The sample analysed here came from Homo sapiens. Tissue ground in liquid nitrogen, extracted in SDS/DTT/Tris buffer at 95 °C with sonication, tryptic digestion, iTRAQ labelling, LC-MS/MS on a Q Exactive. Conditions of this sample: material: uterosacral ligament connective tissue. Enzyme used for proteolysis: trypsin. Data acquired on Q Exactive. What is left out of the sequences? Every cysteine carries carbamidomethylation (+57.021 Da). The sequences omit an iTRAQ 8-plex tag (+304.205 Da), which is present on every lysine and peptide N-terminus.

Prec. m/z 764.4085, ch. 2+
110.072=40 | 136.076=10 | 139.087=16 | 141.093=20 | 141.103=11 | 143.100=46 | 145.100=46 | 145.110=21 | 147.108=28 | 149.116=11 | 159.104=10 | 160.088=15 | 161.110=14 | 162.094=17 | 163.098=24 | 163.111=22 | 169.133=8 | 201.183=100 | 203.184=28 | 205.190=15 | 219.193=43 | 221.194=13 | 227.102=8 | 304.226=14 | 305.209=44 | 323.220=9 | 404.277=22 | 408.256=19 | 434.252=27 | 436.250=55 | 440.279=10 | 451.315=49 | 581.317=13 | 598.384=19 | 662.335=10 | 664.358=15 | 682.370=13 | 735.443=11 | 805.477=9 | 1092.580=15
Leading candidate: MPEMHFK
Posterior probability: 0.90
Calculated mass: 1526.8199 Da; Mass error: -11.4 ppm; Matched intensity: 28%; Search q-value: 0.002; From protein: Neuroblast differentiation-associated protein AHNAK (AHNAK, Q09666); Organism: Homo sapiens; Observed mass: 1526.802 Da
Identified fragments:
110.072=40 immonium H | 136.076=10 none | 139.087=16 none | 141.093=20 none | 141.103=11 none | 143.100=46 none | 145.100=46 none | 145.110=21 none | 147.108=28 none | 149.116=11 none | 159.104=10 none | 160.088=15 none | 161.110=14 none | 162.094=17 none | 163.098=24 none | 163.111=22 none | 169.133=8 none | 201.183=100 none | 203.184=28 none | 205.190=15 none | 219.193=43 none | 221.194=13 none | 227.102=8 none | 304.226=14 none | 305.209=44 tag ion | 323.220=9 none | 404.277=22 none | 408.256=19 a1+ | 434.252=27 none | 436.250=55 b1+ | 440.279=10 none | 451.315=49 y1+ | 581.317=13 none | 598.384=19 y2+ | 662.335=10 b3+ | 664.358=15 none | 682.370=13 none | 735.443=11 y3+ | 805.477=9 none | 1092.580=15 y6+